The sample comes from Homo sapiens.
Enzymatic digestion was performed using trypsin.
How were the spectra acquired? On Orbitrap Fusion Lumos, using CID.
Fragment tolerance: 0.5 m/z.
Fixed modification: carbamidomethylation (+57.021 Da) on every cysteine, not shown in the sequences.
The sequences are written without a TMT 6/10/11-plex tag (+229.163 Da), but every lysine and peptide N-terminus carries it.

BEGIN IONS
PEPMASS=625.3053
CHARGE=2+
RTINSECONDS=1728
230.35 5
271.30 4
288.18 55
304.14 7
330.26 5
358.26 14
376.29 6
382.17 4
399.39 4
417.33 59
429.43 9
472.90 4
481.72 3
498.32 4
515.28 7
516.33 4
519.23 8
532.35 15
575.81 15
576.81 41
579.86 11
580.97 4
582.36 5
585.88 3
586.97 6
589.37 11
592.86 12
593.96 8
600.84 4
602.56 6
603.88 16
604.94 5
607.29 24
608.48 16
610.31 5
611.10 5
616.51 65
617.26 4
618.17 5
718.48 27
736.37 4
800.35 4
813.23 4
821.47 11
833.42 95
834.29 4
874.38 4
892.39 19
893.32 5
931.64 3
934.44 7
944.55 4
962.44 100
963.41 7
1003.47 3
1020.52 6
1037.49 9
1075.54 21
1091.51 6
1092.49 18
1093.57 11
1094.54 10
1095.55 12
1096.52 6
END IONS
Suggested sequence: QACEDELR (99%)
Modified residues: only the fixed ones; Intensity explained: 62%; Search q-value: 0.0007; From protein: E3 ubiquitin-protein ligase BRE1B (RNF40, O75150); Taxon: Homo sapiens; Neutral mass: 1248.596 Da; Order taken from the database: none
Fragment matches: 288.18 is y2 +LR, 417.33 is y3 +E, 532.35 is y4 +D, 821.47 is y6 +CE, 892.39 is y7 +A, 358.26 is b1 +Q, 429.43 is b2 +A, 589.37 is b3 +C, 718.48 is b4 +E, 833.42 is b5 +D, 962.44 is b6 +E, 1075.54 is b7 +L, 271.30 is y2-NH3, 399.39 is y3-H2O, 515.28 is y4-NH3, 874.38 is y7-H2O, 944.55 is b6-H2O, 330.26 is a1, 934.44 is a6, 616.51 is prec-H2O²⁺, 834.29 is b5 iso1, 893.32 is y7 iso1, 963.41 is b6 iso1